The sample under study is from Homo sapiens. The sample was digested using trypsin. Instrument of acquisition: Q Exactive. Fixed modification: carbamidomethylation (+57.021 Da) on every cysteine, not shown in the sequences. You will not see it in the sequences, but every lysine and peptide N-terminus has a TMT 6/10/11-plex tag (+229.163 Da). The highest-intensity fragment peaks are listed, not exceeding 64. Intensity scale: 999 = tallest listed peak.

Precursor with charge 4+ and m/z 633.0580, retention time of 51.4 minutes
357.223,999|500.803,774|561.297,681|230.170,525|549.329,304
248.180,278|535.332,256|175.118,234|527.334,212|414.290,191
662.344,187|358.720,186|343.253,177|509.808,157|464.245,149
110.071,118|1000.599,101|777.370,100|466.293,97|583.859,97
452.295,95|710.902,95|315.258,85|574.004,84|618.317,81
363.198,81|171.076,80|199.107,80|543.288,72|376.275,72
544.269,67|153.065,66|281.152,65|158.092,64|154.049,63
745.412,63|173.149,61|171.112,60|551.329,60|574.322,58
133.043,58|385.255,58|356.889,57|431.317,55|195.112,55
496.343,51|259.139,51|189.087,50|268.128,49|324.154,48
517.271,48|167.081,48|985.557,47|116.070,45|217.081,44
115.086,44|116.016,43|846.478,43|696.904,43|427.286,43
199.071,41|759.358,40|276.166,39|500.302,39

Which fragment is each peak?
175.12 = y1 +R; 276.17 = y2 +T; 363.20 = y3 +S; 464.25 = y4 +T; 561.30 = y5 +P; 281.15 = y5(2+); 662.34 = y6 +T; 777.37 = y7 +D; 343.25 = b1 +I; 414.29 = b2 +A; 574.32 = b3 +C; 466.29 = b4(2+) +K; 158.09 = y1-17; 259.14 = y2-17; 543.29 = y5-18; 544.27 = y5-17; 759.36 = y7-18; 1000.60 = b5-98; 500.80 = b5-98(2+); 549.33 = b6-98(2+); 710.90 = b9-98(2+); 315.26 = a1; 171.08 = int(TS-18); 171.11 = int(TP-28); 189.09 = int(TS); 195.11 = int(PP); 199.07 = int(ES-18); 199.11 = int(TP); 217.08 = int(ES); 324.15 = int(PPE); 133.04 = C(cam) immonium; 230.17 = tag ion

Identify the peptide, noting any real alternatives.
IACKS[+79.9663]PPPESM[+15.9949]DTPTSTR - 99%